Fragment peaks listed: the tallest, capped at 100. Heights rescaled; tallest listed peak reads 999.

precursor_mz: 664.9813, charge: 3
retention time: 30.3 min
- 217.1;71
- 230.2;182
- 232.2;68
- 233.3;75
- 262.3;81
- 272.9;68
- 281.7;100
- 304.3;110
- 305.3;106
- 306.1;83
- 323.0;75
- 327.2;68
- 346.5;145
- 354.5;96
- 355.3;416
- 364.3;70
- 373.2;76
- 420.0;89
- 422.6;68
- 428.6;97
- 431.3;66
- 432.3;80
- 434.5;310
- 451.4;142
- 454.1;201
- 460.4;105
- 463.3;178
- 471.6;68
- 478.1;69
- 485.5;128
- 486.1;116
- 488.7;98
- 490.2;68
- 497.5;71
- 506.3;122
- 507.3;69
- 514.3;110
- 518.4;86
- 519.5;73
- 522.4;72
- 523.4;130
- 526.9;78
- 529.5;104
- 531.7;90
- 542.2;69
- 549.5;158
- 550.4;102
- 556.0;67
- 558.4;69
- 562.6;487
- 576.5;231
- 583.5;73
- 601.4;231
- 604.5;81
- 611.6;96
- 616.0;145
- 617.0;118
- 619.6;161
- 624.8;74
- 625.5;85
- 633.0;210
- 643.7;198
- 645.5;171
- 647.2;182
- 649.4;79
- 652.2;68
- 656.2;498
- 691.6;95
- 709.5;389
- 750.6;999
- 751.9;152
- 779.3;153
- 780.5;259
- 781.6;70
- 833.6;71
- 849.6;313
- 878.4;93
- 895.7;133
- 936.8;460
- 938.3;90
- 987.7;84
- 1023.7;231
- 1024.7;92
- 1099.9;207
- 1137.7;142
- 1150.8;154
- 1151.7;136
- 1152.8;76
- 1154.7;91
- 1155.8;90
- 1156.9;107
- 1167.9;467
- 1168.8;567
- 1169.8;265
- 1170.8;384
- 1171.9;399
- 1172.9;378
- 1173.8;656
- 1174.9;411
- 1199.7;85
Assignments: 432.3 (y4) | 217.1 (y4^2) | 576.5 (y6) | 750.6 (y8) | 849.6 (y9) | 936.8 (y10) | 1023.7 (y11) | 1137.7 (y12) | 780.5 (y15^2) | 434.5 (b1) | 562.6 (b2) | 645.5 (y7-H2O) | 709.5 (b3 or b10^2) | 1024.7 (y11 13C)
Sequence: (tmtpro)-EQM(ox)M(ox)NSSVSSGSGSLR, probability 99%
Calculated mass: 1991.9213 Da | Explained intensity: 25% | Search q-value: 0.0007 | Protein: Disks large homolog 1 (Dlg1, Q811D0) | Position in protein: 562-577 | Observed mass: 1991.922 Da

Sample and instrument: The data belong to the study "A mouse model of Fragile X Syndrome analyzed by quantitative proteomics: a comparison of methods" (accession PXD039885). The sample was obtained from Mus musculus. Digestion protease: trypsin. Which instrument and fragmentation? Orbitrap Eclipse and HCD. Expect fragment mass errors of up to 0.5 m/z.